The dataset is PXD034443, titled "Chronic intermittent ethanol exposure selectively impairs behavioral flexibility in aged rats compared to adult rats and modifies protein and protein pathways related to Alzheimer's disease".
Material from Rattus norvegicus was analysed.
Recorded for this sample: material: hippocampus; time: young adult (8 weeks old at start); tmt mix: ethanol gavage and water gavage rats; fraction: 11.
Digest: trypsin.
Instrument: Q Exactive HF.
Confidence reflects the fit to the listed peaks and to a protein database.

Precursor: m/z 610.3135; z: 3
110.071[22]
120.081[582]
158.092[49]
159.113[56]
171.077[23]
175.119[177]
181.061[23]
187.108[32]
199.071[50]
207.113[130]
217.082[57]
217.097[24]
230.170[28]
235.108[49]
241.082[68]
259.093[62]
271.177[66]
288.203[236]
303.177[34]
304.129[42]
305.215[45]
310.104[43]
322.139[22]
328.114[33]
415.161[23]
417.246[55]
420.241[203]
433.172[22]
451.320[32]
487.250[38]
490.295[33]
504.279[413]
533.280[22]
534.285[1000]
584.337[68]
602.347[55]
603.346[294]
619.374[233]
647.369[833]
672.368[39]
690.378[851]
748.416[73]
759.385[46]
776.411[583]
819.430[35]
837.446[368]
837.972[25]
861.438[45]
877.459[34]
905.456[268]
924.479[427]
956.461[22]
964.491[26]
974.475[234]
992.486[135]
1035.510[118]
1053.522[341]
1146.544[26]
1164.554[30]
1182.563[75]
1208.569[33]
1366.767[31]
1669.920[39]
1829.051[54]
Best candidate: (+304.21)-DNLEESFSVSELR
Probability correct: 99%
Molecular formula: C72[13C]7H126N18[15N]2O29 | Precursor error: +0.6 ppm | Intensity explained: 92% | Cleavages seen: 12 of 12 | Protein match: Endoribonuclease LACTB2 (Lactb2, Q561R9) | Protein positions: 230-242
Marked peaks:
110.071[22] [none]
120.081[582] [imm F]
158.092[49] [y1-NH3]
159.113[56] [internal-SV-CO]
171.077[23] [none]
175.119[177] [y1]
181.061[23] [none]
187.108[32] [internal-SV]
199.071[50] [internal-ES-H2O]
207.113[130] [internal-SF-CO]
217.082[57] [internal-ES]
217.097[24] [internal-SF-H2O]
230.170[28] [none]
235.108[49] [internal-SF]
241.082[68] [internal-EE-H2O]
259.093[62] [internal-EE]
271.177[66] [y2-NH3]
288.203[236] [y2]
303.177[34] [none]
304.129[42] [internal-SFS-H2O]
305.215[45] [intact tag]
310.104[43] [none]
322.139[22] [internal-SFS]
328.114[33] [none]
415.161[23] [none]
417.246[55] [y3]
420.241[203] [b1]
433.172[22] [none]
451.320[32] [none]
487.250[38] [y4-NH3]
490.295[33] [none]
504.279[413] [y4]
533.280[22] [none]
534.285[1000] [b2]
584.337[68] [none]
602.347[55] [none]
603.346[294] [y5]
619.374[233] [a3]
647.369[833] [b3]
672.368[39] [y6-H2O]
690.378[851] [y6]
748.416[73] [a4]
759.385[46] [b4-NH3]
776.411[583] [b4]
819.430[35] [y7-H2O]
837.446[368] [y7]
837.972[25] [none]
861.438[45] [none]
877.459[34] [a5]
905.456[268] [b5]
924.479[427] [y8]
956.461[22] [none]
964.491[26] [a6]
974.475[234] [b6-H2O]
992.486[135] [b6]
1035.510[118] [y9-H2O]
1053.522[341] [y9]
1146.544[26] [none]
1164.554[30] [y10-H2O]
1182.563[75] [y10]
1208.569[33] [b8-H2O]
1366.767[31] [none]
1669.920[39] [none]
1829.051[54] [none]